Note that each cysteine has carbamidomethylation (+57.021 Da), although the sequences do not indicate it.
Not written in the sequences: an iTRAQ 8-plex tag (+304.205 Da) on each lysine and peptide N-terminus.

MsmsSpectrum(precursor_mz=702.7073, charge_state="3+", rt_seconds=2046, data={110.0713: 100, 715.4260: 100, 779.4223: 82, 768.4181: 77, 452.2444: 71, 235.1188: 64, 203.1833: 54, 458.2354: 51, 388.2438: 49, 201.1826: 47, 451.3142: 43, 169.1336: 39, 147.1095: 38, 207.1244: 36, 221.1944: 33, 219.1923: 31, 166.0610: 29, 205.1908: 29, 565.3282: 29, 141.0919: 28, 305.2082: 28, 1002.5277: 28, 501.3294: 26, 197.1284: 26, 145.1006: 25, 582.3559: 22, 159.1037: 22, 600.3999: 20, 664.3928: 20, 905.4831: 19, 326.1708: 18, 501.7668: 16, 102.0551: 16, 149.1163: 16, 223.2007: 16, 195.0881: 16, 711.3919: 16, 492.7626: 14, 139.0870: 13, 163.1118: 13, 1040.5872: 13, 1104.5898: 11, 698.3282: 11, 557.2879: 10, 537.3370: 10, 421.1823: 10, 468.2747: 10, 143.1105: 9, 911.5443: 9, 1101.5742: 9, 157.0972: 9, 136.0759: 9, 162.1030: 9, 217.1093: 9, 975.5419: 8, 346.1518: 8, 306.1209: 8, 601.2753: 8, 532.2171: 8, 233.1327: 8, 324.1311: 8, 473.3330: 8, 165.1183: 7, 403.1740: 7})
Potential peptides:
1. M(ox)IVDPVEPHGEMK, probability 99%
PTMs: oxidation on M1
Theoretical neutral mass: 2105.1111 Da
Precursor error: -5.2 ppm
Bond coverage: 11 of 12
Annotated peaks: 110.0713 is imm. H, 715.4260 is b(4)-CH4SO, 779.4223 is b(4), 768.4181 is y(4), 452.2444 is b(1), 451.3142 is y(1), 565.3282 is b(2), 305.2082 is intact tag, 1002.5277 is y(6), 501.3294 is b(2)-CH4SO, 582.3559 is y(2), 600.3999 is b(3)-CH4SO, 664.3928 is b(3), 905.4831 is y(5), 326.1708 is int(PVE), 501.7668 is y(6)++, 102.0551 is imm. E, 711.3919 is y(3), 492.7626 is y(6)-H2O++, 1040.5872 is b(7)-CH4SO, 1104.5898 is b(7), 557.2879 is y(7)-H2O++, 537.3370 is a(2), 421.1823 is int(EPHG), 911.5443 is b(6)-CH4SO, 975.5419 is b(6)

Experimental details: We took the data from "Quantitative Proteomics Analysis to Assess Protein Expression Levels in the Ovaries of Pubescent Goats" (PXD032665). Sample source (organism): Capra hircus. Digestion of the proteins employed trypsin. The instrument used was Q Exactive HF.